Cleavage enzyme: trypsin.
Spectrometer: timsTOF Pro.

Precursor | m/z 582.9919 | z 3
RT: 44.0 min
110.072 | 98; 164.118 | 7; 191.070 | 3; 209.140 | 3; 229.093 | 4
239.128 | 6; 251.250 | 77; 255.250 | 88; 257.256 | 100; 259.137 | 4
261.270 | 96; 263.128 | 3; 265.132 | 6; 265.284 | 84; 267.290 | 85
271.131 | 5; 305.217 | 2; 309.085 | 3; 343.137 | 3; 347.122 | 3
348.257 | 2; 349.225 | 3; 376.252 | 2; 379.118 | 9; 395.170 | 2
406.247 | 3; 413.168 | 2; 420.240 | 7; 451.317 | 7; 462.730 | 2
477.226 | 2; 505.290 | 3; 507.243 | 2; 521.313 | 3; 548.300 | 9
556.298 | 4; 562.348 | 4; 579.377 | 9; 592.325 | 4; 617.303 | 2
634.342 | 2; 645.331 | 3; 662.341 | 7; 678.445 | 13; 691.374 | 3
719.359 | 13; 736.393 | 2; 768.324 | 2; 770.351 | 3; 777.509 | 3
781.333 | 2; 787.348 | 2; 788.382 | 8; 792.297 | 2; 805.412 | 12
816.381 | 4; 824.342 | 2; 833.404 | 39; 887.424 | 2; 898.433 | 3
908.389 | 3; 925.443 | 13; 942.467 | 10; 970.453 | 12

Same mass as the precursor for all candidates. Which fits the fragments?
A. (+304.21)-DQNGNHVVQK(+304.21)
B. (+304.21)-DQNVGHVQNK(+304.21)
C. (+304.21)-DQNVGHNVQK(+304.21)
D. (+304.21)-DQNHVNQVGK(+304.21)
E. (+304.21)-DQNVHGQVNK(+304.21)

A fits best. b and y ions matched to peaks: 10 for A, 4 for B, 6 for C, 4 for D and 4 for E.

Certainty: 90%
Peak annotations: 451.32 y1; 579.38 y2; 678.45 y3; 777.51 y4; 420.24 b1; 548.30 b2; 662.34 b3; 719.36 b4; 833.40 b5; 970.45 b6; 562.35 y2-NH3; 816.38 b5-NH3; 477.23 b6-NH3++; 634.34 a3; 805.41 a5; 942.47 a6; 110.07 Imm-H